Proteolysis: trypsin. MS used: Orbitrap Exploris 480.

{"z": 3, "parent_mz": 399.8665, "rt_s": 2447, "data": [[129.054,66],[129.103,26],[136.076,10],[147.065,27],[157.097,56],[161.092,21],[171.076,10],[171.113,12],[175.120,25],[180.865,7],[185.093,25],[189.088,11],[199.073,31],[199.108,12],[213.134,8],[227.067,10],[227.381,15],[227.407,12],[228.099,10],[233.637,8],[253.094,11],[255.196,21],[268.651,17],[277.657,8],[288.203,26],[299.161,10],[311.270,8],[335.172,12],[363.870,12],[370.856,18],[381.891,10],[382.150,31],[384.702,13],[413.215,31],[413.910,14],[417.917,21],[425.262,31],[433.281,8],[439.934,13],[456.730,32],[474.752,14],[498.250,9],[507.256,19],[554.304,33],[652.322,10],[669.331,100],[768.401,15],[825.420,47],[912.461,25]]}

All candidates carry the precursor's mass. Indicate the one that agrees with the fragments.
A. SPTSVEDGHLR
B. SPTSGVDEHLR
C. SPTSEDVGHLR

It is B, SPTSGVDEHLR. Matches among the b and y ions: 11 for A, 16 for B and 10 for C.

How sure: very strong
Matched peaks: 175.120 = y1 | 288.203 = y2 | 425.262 = y3 | 213.134 = y3 2+ | 554.304 = y4 | 277.657 = y4 2+ | 669.331 = y5 | 335.172 = y5 2+ | 768.401 = y6 | 384.702 = y6 2+ | 825.420 = y7 | 413.215 = y7 2+ | 912.461 = y8 | 456.730 = y8 2+ | 507.256 = y9 2+ | 370.856 = y10 3+ | 185.093 = b2 | 268.651 = y4-H2O 2+ | 498.250 = y9-H2O 2+ | 157.097 = a2 | 161.092 = internal TS-CO | 171.076 = internal TS-H2O | 171.113 = internal PT-CO | 189.088 = internal TS | 199.108 = internal PT